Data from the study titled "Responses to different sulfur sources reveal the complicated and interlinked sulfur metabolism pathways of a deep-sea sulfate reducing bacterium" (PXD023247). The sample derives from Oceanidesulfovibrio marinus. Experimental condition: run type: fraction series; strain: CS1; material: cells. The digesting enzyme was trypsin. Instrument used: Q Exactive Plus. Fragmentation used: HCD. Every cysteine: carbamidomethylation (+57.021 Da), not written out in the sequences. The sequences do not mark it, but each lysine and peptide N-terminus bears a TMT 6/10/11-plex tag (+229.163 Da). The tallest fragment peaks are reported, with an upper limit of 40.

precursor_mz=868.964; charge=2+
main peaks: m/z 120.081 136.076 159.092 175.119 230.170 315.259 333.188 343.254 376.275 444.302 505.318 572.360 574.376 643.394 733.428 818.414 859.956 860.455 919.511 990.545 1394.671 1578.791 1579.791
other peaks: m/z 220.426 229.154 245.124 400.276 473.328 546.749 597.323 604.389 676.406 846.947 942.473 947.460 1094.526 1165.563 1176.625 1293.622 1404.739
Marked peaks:
y1: 175.119
y3: 333.188
y7: 818.414
y8: 947.460
y9: 1094.526
y10: 1165.563
y11: 1293.622
y12: 1394.671
b1: 343.254
b2: 444.302
b3: 572.360
b4: 643.394
b6: 919.511
b7: 990.545
b8: 1176.625
b10: 1404.739
y2-NH3: 245.124
a1: 315.259
precursor-H2O(2+): 859.956
precursor-NH3(2+): 860.455
imm. F: 120.081
imm. W: 159.092
whole tag: 230.170
Call: LTQAFEAWVEASR 0.99
Modifications: only the fixed ones
Molecular formula: C76[13C]4H122N19[15N]O23
Calculated monoisotopic mass: 1735.9096 Da
Bonds covered: 10 of 12
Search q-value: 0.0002
Neutral mass: 1735.913 Da
Residues whose order the peaks leave open: V9-E10, A11-S12